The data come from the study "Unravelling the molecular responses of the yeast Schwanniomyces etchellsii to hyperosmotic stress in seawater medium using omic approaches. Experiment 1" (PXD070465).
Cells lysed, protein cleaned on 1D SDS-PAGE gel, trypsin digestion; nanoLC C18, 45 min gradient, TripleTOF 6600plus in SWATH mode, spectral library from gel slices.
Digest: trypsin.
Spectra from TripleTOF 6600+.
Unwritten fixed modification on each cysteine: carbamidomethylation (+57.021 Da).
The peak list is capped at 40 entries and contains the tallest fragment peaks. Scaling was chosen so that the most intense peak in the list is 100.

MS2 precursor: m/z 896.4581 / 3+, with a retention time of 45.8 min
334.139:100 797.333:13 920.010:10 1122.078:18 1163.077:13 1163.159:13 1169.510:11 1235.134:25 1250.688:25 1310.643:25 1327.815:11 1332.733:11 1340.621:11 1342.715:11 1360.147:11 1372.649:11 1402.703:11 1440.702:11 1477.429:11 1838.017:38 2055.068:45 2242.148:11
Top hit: AFDLWGCPQSFKDLSNLVVSYLK, 0.60; else something else, 0.40
Neutral mass: 2686.352 Da
Matched peaks: {"334.139": "b(3)", "1235.134": "y(21)^2", "1838.017": "y(16)", "2055.068": "y(18)"}